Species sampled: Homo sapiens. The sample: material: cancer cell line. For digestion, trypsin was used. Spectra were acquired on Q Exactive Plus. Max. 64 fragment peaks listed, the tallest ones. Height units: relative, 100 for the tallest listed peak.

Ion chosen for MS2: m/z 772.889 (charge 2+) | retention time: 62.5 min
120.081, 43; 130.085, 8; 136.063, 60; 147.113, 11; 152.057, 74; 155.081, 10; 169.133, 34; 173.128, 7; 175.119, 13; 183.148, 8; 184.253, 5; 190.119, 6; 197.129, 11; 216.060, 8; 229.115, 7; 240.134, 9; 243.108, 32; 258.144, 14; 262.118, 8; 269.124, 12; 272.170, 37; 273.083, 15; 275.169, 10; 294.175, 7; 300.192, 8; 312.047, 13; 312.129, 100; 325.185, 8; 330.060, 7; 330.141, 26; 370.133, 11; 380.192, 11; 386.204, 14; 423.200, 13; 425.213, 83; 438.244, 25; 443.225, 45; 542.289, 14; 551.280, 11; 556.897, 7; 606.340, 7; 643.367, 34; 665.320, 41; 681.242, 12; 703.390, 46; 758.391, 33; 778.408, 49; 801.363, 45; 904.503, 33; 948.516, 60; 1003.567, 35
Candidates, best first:
#1 (+43.01)-GDGPVQGIINFEQK (85%)
#2 anything else (15%)
Formula: C67H105N19O23; Explained intensity: 24%; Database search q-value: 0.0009; Protein: Superoxide dismutase [Cu-Zn] (SOD1, P00441); Species: Homo sapiens; Order taken from the database: G1-D2, V5-Q6, G7-I8, F11-E12
Marked peaks:
120.081, 43 "F immonium"; 130.085, 8 "y1-NH3"; 136.063, 60 "?"; 147.113, 11 "y1"; 152.057, 74 "?"; 155.081, 10 "?"; 169.133, 34 "?"; 173.128, 7 "?"; 175.119, 13 "?"; 183.148, 8 "?"; 184.253, 5 "?"; 190.119, 6 "?"; 197.129, 11 "?"; 216.060, 8 "b2"; 229.115, 7 "?"; 240.134, 9 "?"; 243.108, 32 "?"; 258.144, 14 "y2-NH3"; 262.118, 8 "?"; 269.124, 12 "?"; 272.170, 37 "?"; 273.083, 15 "b3"; 275.169, 10 "y2"; 294.175, 7 "?"; 300.192, 8 "?"; 312.047, 13 "?"; 312.129, 100 "?"; 325.185, 8 "internal PVQ"; 330.060, 7 "?"; 330.141, 26 "?"; 370.133, 11 "b4"; 380.192, 11 "?"; 386.204, 14 "y3-H2O"; 423.200, 13 "?"; 425.213, 83 "?"; 438.244, 25 "?"; 443.225, 45 "?"; 542.289, 14 "?"; 551.280, 11 "y4"; 556.897, 7 "?"; 606.340, 7 "?"; 643.367, 34 "?"; 665.320, 41 "y5"; 681.242, 12 "?"; 703.390, 46 "?"; 758.391, 33 "?"; 778.408, 49 "y6"; 801.363, 45 "?"; 904.503, 33 "?"; 948.516, 60 "y8"; 1003.567, 35 "?"